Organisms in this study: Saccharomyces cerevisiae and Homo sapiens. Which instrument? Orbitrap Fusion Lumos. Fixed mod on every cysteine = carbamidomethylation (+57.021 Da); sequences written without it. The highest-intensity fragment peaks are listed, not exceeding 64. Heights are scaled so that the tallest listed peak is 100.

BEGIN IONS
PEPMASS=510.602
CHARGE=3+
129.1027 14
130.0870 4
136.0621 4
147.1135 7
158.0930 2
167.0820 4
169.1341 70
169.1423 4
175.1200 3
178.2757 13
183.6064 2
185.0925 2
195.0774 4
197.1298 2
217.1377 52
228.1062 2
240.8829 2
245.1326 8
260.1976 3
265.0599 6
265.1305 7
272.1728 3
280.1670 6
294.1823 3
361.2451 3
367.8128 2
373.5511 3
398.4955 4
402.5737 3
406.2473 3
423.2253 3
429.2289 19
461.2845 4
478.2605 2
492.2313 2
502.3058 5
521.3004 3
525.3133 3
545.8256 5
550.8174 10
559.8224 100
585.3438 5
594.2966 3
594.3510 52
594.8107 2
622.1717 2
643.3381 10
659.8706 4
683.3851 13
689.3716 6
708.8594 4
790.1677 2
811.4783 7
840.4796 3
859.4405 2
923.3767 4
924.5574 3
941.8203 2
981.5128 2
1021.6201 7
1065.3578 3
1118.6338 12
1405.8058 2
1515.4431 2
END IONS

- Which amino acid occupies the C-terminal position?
  K, that is, lysine.

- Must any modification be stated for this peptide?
  Yes, the peptide carries phosphorylation on S4.

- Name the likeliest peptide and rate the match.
  LMPS(ph)PLKGQHTLK
Match probability: 0.99

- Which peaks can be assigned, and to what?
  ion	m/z
y1-H2O	129.1027
y1-NH3	130.0870
y1	147.1135
a2	217.1377
b2	245.1326
y2	260.1976
y3	361.2451
y7 2+	406.2473
y11 3+	429.2289
y9-H2O 2+	502.3058
y10-H3PO4 2+	545.8256
y11-H3PO4 2+	594.3510
y10 2+	594.8107
y11 2+	643.3381
y12-H3PO4 2+	659.8706
y6	683.3851
y12 2+	708.8594
y7	811.4783
y8	924.5574
y9	1021.6201